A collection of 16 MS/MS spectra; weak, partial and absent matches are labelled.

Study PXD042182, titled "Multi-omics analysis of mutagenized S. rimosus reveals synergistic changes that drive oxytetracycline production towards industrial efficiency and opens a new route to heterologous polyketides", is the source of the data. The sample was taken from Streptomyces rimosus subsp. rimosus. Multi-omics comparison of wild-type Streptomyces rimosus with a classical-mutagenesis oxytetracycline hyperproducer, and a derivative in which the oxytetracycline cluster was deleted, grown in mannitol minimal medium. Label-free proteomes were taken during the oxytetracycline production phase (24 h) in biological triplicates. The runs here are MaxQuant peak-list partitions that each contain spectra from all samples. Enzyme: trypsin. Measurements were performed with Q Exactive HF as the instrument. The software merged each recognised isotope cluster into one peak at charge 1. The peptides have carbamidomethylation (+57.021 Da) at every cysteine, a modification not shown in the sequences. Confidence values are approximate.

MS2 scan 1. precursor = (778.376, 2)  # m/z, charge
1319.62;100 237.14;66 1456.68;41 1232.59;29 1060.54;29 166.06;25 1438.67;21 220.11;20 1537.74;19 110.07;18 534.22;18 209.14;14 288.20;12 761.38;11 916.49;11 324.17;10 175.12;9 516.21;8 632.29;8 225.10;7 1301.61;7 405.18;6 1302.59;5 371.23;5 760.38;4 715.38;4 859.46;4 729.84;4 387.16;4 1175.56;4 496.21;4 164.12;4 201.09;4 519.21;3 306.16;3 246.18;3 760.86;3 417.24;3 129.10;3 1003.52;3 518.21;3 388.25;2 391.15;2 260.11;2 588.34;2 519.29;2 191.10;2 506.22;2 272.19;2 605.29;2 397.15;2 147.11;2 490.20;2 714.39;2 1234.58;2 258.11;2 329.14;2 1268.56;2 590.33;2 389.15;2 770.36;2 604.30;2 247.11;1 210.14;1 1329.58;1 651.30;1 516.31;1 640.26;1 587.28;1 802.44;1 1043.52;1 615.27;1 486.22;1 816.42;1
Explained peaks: 175.12: y1+; 288.20: y2+; 417.24: y3+; 516.31: y4+; 802.44: y7+; 859.46: y8+; 916.49: y9+; 1003.52: y10+; 1060.54: y11+; 1175.56: y12+; 1232.59: y13+; 1319.62: y14+; 1456.68: y15+; 237.14: b2+; 324.17: b3+; 496.21: b5+; 640.26: b7+; 1268.56: b14+; 1043.52: y11-NH3+; 1301.61: y14-H2O+; 1302.59: y14-NH3+; 651.30: y14-H2O++; 1438.67: y15-H2O+; 306.16: b3-H2O+; 209.14: a2+; 225.10: int. HS; 397.15: int. HSGD; 110.07: imm. H; 210.14: a2+ iso1
Peptide: VHSGDGSGGGQTVELR
Reliability: confident, 99%
Could also be: none

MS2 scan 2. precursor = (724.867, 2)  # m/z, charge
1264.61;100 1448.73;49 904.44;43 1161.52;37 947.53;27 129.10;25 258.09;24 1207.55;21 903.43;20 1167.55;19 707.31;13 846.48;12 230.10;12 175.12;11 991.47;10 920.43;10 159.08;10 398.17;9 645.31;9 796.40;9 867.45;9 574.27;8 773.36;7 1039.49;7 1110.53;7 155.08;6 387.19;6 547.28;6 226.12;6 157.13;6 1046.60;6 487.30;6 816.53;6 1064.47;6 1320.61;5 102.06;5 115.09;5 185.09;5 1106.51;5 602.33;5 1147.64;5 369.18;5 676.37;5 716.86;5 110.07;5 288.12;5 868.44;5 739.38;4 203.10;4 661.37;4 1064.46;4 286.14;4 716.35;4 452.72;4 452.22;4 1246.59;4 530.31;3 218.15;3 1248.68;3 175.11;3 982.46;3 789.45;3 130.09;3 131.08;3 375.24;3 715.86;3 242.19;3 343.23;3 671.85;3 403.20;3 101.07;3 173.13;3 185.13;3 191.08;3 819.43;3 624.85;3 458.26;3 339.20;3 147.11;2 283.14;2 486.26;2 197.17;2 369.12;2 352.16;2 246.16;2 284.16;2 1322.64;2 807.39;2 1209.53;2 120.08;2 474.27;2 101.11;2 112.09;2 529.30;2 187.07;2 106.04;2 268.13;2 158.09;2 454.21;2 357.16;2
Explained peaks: 175.12: y1+; 403.20: y4+; 574.27: y6+; 645.31: y7+; 773.36: y8+; 387.19: y8++; 920.43: y9+; 991.47: y10+; 1106.51: y11+; 1207.55: y12+; 1320.61: y13+; 242.19: b2+; 343.23: b3+; 458.26: b4+; 529.30: b5+; 676.37: b6+; 158.09: y1-NH3+; 101.11: a1+; 715.86: precursor-H2O++; 716.35: precursor-NH3++; 1448.73: precursor+; 101.07: imm. Q; 112.09: imm. R-NH3; 120.08: imm. F
Peptide: KLTDAFQAGNGNGR
Reliability: confident, 99%
Could also be: none

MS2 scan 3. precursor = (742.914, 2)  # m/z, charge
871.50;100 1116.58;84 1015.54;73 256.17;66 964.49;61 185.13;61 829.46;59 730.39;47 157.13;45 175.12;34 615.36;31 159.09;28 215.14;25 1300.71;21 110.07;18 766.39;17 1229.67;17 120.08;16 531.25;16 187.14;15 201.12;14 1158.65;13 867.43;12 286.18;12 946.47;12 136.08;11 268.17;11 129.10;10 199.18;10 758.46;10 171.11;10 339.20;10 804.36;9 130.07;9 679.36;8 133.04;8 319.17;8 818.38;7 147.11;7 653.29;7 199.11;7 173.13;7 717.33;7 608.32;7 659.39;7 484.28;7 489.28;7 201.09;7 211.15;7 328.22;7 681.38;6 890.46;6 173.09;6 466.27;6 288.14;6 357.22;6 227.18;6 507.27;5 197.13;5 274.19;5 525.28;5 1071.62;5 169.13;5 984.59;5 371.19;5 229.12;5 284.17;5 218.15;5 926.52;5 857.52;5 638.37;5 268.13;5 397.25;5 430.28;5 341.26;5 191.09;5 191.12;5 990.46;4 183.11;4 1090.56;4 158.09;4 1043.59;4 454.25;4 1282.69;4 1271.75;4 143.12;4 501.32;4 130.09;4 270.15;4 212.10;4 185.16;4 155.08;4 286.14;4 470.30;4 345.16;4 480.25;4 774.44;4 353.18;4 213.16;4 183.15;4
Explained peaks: 175.12: y1+; 274.19: y2+; 430.28: y4+; 501.32: y5+; 615.36: y6+; 730.39: y7+; 829.46: y8+; 1015.54: y9+; 1116.58: y10+; 1229.67: y11+; 1300.71: y12+; 185.13: b2+; 256.17: b3+; 470.30: b5+; 158.09: y1-NH3+; 1282.69: y12-H2O+; 638.37: b6-H2O+; 157.13: a2+; 187.14: int. LT-CO; 197.13: int. LT-H2O; 215.14: int. LT; 268.17: int. ALT-H2O; 286.18: int. ALT; 288.14: int. TW; 159.09: imm. W
Peptide: AIALTWVDNAGVVR
Reliability: confident, 99%
Could also be: none

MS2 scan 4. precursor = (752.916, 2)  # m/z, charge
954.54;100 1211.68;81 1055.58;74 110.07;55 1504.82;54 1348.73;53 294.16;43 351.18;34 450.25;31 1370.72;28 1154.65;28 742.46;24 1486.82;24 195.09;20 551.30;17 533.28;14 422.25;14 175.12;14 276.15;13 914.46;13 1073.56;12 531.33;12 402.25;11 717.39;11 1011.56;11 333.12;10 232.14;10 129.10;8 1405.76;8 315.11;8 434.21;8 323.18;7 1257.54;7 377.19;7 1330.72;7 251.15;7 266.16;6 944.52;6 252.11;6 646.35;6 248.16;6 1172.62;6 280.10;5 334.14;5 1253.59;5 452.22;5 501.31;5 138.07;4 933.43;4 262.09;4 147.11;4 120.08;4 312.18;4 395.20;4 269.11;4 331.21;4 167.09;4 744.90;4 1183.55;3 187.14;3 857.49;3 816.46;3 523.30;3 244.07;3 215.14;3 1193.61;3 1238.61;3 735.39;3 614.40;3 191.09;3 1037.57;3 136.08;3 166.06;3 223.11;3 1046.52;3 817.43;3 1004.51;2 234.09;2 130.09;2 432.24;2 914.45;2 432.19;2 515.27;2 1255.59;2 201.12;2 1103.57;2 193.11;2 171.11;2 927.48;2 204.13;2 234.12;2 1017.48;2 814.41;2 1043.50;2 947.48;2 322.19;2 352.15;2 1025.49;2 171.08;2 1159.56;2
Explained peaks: 175.12: y1+; 232.14: y2+; 331.21: y3+; 402.25: y4+; 501.31: y5+; 614.40: y6+; 742.46: y7+; 857.49: y8+; 954.54: y9+; 1055.58: y10+; 1154.65: y11+; 1211.68: y12+; 1348.73: y13+; 1405.76: y14+; 294.16: b3+; 351.18: b4+; 450.25: b5+; 551.30: b6+; 1004.51: b10+; 1330.72: b14+; 1037.57: y10-H2O+; 276.15: b3-H2O+; 533.28: b6-H2O+; 129.10: a2+; 266.16: a3+; 323.18: a4+; 422.25: a5+; 523.30: a6+; 1504.82: precursor+; 167.09: int. GH-CO; 171.11: int. VA; 195.09: int. GH; 201.12: int. VT; 252.11: int. GHG; 395.20: int. HGVT; 110.07: imm. H
Peptide: VGHGVTPDQLVAVGR
Reliability: confident, 99%
Could also be: none

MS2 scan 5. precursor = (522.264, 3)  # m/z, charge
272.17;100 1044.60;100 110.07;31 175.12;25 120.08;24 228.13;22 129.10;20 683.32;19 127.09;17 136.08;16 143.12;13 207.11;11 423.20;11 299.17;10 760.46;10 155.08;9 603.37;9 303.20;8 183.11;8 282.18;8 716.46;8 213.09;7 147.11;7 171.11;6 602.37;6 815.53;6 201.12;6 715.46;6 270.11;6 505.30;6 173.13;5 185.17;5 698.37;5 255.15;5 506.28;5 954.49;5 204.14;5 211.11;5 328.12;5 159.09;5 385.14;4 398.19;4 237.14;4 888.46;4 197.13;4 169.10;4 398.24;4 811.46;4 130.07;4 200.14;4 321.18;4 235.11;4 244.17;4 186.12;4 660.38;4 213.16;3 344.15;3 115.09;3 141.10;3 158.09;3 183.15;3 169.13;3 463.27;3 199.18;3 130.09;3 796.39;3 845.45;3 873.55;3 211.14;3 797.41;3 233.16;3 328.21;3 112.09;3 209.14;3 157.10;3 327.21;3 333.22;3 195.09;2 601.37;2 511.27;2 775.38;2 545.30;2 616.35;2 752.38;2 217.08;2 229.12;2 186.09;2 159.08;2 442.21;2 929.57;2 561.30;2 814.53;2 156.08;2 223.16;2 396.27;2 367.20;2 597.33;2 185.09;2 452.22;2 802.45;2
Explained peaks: 175.12: y1+; 272.17: y2+; 954.49: y8+; 155.08: b2+; 270.11: b3+; 385.14: b4+; 158.09: y1-NH3+; 255.15: y2-NH3+; 127.09: a2+; 328.12: int. PDD; 344.15: int. DDL; 398.19: int. PYH; 423.20: int. HLGD; 511.27: int. LPYH; 683.32: int. PYHLGD; 110.07: imm. H; 112.09: imm. R-NH3; 136.08: imm. Y
Peptide: GPDDLLPYHLGDPR
Reliability: fairly confident, 90%
Could also be: none

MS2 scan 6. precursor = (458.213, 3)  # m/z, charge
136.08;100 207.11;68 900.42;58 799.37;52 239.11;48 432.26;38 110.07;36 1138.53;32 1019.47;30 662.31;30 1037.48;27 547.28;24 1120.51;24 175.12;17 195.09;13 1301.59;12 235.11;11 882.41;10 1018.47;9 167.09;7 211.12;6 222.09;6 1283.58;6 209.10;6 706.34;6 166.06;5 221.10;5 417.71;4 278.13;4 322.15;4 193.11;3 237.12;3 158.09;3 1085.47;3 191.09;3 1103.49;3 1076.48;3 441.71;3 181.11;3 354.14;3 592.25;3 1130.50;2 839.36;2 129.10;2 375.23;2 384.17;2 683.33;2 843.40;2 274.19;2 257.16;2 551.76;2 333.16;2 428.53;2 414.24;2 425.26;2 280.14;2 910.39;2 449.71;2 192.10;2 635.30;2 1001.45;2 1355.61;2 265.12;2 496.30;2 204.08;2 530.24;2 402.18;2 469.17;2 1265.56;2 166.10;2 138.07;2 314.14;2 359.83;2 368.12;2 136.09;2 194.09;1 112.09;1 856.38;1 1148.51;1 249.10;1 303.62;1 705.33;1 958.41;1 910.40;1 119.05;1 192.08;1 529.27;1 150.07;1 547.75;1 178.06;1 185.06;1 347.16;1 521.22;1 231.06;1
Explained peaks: 175.12: y1+; 274.19: y2+; 375.23: y3+; 432.26: y4+; 547.28: y5+; 662.31: y6+; 799.37: y7+; 900.42: y8+; 1037.48: y9+; 1138.53: y10+; 1301.59: y11+; 235.11: b2+; 158.09: y1-NH3+; 257.16: y2-NH3+; 414.24: y4-H2O+; 529.27: y5-H2O+; 882.41: y8-H2O+; 441.71: y8-H2O++; 1019.47: y9-H2O+; 1120.51: y10-H2O+; 1283.58: y11-H2O+; 347.16: b6-H2O++; 207.11: a2+; 211.12: int. TH-CO; 221.10: int. TH-H2O; 231.06: int. DD; 237.12: int. YT-CO; 239.11: int. TH; 265.12: int. YT; 354.14: int. THD; 368.12: int. HDD; 384.17: int. YTH-H2O; 402.18: int. YTH; 469.17: int. THDD; 110.07: imm. H; 112.09: imm. R-NH3; 136.08: imm. Y
Peptide: AYTHTHDDGTVR
Reliability: confident, 99%
Could also be: none

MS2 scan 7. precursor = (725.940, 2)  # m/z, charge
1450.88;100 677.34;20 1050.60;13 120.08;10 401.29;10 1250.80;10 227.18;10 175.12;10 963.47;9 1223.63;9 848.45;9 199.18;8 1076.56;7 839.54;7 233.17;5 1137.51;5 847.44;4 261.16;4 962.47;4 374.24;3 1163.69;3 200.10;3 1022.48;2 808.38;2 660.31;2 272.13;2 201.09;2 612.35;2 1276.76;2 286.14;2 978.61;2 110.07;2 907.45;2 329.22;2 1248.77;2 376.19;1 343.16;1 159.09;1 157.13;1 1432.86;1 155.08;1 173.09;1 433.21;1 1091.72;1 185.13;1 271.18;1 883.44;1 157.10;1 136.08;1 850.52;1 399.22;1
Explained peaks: 175.12: y1+; 401.29: y3+; 839.54: y7+; 1250.80: y11+; 201.09: b2+; 272.13: b3+; 343.16: b4+; 612.35: b6+; 1050.60: b10+; 1163.69: b11+; 1276.76: b12+; 271.18: y2-NH3+; 978.61: y8-NH3+; 173.09: a2+; 1248.77: a12+; 1450.88: precursor+
Peptide: AEAALRPLLDLLR
Reliability: confident, 99%
Could also be: none

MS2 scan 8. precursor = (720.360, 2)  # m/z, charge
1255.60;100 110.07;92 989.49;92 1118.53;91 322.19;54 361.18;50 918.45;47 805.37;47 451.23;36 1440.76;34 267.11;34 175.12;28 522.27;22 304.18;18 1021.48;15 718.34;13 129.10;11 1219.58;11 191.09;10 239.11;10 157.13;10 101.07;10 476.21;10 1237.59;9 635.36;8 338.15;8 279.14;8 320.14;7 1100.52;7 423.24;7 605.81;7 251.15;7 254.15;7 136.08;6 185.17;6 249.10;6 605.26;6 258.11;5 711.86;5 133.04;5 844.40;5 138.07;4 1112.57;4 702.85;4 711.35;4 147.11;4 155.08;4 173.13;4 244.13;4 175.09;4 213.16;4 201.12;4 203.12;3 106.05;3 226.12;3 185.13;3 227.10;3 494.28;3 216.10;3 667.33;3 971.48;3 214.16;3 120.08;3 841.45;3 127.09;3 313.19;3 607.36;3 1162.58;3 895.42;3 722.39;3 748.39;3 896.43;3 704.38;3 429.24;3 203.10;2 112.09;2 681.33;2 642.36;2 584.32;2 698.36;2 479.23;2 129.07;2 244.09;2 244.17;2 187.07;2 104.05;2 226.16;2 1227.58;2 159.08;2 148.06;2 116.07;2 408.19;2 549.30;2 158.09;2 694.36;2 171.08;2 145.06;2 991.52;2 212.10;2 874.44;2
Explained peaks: 175.12: y1+; 361.18: y3+; 476.21: y4+; 605.26: y5+; 718.34: y6+; 805.37: y7+; 918.45: y8+; 989.49: y9+; 1118.53: y10+; 1255.60: y11+; 185.13: b2+; 322.19: b3+; 451.23: b4+; 522.27: b5+; 635.36: b6+; 722.39: b7+; 158.09: y1-NH3+; 971.48: y9-H2O+; 1100.52: y10-H2O+; 1237.59: y11-H2O+; 304.18: b3-H2O+; 704.38: b7-H2O+; 157.13: a2+; 423.24: a4+; 494.28: a5+; 607.36: a6+; 711.35: precursor-H2O++; 159.08: int. GE-CO; 173.13: int. LS-CO; 187.07: int. GE; 201.12: int. LS; 239.11: int. HE-CO; 249.10: int. HE-H2O; 251.15: int. LH; 267.11: int. HE; 320.14: int. HEA-H2O; 338.15: int. HEA; 110.07: imm. H; 112.09: imm. R-NH3
Peptide: ALHEALSLEDGER
Reliability: confident, 99%
Could also be: none

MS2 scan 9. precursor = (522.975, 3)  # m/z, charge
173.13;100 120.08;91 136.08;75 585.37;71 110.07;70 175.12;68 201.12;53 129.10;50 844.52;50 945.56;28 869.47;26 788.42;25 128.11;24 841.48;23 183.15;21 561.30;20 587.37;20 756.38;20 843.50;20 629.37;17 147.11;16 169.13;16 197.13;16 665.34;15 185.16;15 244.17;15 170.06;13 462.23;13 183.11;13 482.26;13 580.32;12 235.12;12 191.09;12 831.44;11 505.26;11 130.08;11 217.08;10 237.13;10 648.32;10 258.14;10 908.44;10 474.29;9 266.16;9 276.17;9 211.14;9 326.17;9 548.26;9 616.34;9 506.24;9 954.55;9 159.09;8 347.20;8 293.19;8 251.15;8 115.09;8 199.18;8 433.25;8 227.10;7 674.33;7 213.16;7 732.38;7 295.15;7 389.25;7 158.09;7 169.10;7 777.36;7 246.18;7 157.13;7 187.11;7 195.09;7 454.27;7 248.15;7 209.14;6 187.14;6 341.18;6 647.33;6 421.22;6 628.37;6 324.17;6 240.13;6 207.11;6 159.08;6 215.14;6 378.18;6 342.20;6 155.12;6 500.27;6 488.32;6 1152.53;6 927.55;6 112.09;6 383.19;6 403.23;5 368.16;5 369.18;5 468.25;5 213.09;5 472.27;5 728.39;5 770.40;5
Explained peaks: 175.12: y1+; 389.25: y3+; 488.32: y4+; 585.37: y5+; 293.19: y5++; 756.38: b7+; 869.47: b8+; 158.09: y1-NH3+; 112.09: imm. R-NH3; 136.08: imm. Y
Peptide: GRPNAPYLIPVTLR
Reliability: fairly confident, 90%
Could also be: none

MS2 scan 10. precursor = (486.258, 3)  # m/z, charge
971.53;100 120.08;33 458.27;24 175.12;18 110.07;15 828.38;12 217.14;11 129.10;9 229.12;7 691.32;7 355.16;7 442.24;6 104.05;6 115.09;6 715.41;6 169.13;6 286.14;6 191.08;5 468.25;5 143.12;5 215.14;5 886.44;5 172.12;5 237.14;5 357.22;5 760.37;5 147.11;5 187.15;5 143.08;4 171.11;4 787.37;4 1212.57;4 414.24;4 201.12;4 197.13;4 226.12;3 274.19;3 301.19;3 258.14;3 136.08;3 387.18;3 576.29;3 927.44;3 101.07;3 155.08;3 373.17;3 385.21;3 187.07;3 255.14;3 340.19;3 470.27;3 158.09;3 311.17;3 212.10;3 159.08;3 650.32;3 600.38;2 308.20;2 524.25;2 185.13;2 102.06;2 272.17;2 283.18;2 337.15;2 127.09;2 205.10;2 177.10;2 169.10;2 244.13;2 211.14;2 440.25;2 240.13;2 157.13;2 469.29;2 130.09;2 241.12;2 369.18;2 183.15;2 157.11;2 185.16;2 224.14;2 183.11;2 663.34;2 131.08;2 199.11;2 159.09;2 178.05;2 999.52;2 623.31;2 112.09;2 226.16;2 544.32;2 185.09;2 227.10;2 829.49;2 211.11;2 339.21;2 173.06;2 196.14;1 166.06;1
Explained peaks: 147.11: y1+; 650.32: y5+; 787.37: y6+; 886.44: y7+; 999.52: y8+; 205.10: b2+; 129.10: y1-H2O+; 130.09: y1-NH3+; 258.14: y2-H2O+; 237.14: y4-NH3++; 177.10: a2+; 102.06: imm. E; 110.07: imm. H; 120.08: imm. F
Peptide: FGGPVIVHCLTEK
Reliability: confident, 99%
Could also be: none

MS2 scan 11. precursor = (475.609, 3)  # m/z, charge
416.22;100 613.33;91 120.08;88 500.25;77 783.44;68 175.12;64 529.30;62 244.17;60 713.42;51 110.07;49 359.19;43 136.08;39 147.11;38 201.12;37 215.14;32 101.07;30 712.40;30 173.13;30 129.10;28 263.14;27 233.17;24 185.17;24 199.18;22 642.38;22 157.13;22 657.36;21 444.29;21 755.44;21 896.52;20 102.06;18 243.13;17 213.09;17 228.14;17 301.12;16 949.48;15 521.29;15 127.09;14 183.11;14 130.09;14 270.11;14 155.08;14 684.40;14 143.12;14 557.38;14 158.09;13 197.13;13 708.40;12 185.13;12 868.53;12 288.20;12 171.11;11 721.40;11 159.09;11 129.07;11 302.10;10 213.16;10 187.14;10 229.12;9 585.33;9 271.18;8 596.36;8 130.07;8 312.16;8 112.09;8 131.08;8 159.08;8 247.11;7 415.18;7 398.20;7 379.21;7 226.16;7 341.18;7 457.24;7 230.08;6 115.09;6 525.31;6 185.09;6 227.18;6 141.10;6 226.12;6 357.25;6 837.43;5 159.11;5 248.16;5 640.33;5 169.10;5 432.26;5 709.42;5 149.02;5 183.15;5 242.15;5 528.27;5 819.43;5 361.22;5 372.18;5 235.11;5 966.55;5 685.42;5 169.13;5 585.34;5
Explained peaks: 147.11: y1+; 359.19: y3+; 416.22: y4+; 529.30: y5+; 642.38: y6+; 713.42: y7+; 500.25: b4+; 613.33: b5+; 712.40: b6+; 783.44: b7+; 896.52: b8+; 129.10: y1-H2O+; 130.09: y1-NH3+; 341.18: y3-H2O+; 398.20: y4-H2O+; 127.09: b2-NH3++; 585.34: a5+; 684.40: a6+; 868.53: a8+; 270.11: int. GPD; 112.09: imm. R-NH3
Peptide: LRDDLVALLGPDK
Reliability: confident, 99%
Could also be: none

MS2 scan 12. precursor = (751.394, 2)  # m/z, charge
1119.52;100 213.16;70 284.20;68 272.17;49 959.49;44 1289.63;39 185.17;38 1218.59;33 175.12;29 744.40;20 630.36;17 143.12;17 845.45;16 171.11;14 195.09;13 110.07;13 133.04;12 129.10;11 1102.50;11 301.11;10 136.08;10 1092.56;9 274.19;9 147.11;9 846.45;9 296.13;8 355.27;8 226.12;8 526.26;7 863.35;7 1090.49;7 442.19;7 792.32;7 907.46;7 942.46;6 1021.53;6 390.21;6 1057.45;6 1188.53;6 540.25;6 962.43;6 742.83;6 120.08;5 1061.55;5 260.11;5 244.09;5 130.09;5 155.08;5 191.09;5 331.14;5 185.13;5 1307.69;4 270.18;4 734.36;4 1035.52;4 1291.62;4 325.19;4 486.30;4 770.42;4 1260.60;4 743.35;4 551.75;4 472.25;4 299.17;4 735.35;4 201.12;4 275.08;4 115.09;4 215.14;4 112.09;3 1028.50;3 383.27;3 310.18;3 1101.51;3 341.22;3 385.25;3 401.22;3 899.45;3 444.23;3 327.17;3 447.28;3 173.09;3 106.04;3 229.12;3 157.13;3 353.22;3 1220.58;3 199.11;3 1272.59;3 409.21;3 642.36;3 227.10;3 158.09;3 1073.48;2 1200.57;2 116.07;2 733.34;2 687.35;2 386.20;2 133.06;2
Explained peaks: 175.12: y1+; 272.17: y2+; 385.25: y3+; 486.30: y4+; 630.36: y6+; 744.40: y7+; 845.45: y8+; 959.49: y9+; 1119.52: y10+; 1218.59: y11+; 1289.63: y12+; 213.16: b2+; 284.20: b3+; 383.27: b4+; 158.09: y1-NH3+; 942.46: y9-NH3+; 1101.51: y10-H2O+; 1102.50: y10-NH3+; 551.75: y10-NH3++; 185.17: a2+; 355.27: a4+; 143.12: int. AV-CO; 157.13: int. LA-CO; 171.11: int. AV; 185.13: int. LA; 215.14: int. TI; 260.11: int. VC; 275.08: int. CN; 331.14: int. AVC; 444.23: int. LAVC; 112.09: imm. R-NH3; 133.04: imm. C(cam)
Peptide: VLAVCNTNGSTIPR
Reliability: confident, 99%
Could also be: none

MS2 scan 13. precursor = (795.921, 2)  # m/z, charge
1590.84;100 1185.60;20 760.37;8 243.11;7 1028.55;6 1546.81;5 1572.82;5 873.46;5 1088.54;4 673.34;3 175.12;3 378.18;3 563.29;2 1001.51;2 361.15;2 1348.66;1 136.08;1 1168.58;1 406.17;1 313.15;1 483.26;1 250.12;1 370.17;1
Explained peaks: 175.12: y1+; 1028.55: y12+; 563.29: b5+; 1088.54: b12+; 1590.84: precursor+
Peptide: FGTTRPAAGTGAGTGLR
Reliability: tentative, 60%
Could also be: anything else - tentative, 40%

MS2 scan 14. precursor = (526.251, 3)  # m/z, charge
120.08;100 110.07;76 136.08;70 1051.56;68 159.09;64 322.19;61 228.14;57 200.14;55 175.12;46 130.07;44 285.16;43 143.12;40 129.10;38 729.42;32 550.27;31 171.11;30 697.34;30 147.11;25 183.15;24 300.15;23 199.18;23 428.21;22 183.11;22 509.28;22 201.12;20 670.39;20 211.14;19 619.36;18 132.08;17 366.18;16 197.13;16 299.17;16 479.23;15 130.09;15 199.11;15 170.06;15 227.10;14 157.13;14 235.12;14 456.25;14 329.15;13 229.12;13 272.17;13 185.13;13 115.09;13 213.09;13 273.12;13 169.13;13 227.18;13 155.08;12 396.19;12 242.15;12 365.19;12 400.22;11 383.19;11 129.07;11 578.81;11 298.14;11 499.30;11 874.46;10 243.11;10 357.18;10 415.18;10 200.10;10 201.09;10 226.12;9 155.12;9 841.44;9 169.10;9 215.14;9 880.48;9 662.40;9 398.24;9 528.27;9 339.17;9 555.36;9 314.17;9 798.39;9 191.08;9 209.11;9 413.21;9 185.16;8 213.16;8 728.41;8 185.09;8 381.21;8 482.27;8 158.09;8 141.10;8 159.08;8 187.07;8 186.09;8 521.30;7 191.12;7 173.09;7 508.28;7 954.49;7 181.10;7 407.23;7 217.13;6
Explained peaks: 147.11: y1+; 365.19: y3+; 479.23: y4+; 550.27: y5+; 697.34: y6+; 798.39: y7+; 129.10: y1-H2O+; 130.09: y1-NH3+; 110.07: imm. H; 120.08: imm. F; 159.09: imm. W
Peptide: WPHAWTTFANSMK
Reliability: confident, 99%
Could also be: none

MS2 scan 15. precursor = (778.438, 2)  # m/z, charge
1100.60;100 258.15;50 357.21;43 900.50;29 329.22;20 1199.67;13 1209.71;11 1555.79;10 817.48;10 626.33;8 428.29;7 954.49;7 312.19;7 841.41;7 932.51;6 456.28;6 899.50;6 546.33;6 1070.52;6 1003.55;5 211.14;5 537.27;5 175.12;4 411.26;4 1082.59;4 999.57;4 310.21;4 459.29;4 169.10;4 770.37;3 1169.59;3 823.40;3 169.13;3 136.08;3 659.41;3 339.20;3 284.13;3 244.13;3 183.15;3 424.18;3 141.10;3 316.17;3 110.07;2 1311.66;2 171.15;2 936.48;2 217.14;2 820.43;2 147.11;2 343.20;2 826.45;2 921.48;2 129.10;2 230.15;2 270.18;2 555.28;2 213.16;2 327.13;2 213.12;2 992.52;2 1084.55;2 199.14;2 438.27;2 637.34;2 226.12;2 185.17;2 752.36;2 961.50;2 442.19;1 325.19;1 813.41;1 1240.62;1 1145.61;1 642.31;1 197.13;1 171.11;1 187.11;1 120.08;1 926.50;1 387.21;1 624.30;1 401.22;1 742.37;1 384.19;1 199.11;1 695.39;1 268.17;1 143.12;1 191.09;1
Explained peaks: 147.11: y1+; 459.29: y5+; 546.33: y6+; 659.41: y7+; 817.48: y9+; 932.51: y10+; 1003.55: y11+; 1100.60: y12+; 1199.67: y13+; 258.15: b3+; 357.21: b4+; 456.28: b5+; 129.10: y1-H2O+; 1082.59: y12-H2O+; 339.20: b4-H2O+; 438.27: b5-H2O+; 230.15: a3+; 329.22: a4+; 428.29: a5+; 141.10: int. PA-CO; 143.12: int. GL-CO; 169.10: int. PA; 169.13: int. VP-CO; 171.11: int. GL; 171.15: int. VV-CO; 185.17: int. LV-CO; 197.13: int. VP; 199.14: int. VV; 213.16: int. LV; 268.17: int. VPA; 270.18: int. GLV; 284.13: int. PAD; 442.19: int. PADGT; 555.28: int. PADGTL
Peptide: SGLVVPADGTLSGAALK
Reliability: confident, 99%
Could also be: none

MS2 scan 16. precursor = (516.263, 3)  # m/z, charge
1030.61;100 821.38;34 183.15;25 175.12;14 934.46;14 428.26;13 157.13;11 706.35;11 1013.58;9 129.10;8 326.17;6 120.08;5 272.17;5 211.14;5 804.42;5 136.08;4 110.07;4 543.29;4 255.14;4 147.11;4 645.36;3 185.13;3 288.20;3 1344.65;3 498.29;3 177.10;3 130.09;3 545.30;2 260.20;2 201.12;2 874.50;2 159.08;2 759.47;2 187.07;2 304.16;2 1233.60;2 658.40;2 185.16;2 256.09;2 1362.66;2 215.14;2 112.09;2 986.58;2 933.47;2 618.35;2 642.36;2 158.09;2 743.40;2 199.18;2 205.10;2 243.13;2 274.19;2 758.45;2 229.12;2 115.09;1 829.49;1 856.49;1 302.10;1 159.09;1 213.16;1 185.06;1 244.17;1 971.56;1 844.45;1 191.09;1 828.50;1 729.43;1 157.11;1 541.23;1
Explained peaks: 147.11: y1+; 260.20: y2+; 618.35: y6+; 804.42: y7+; 933.47: y8+; 1233.60: y11+; 1362.66: y12+; 185.13: b2+; 129.10: y1-H2O+; 130.09: y1-NH3+; 215.14: y4-NH3++; 1344.65: y12-H2O+; 157.13: a2+; 159.09: imm. W
Peptide: ALEGDKEWGDSVLK
Reliability: fairly confident, 90%
Could also be: none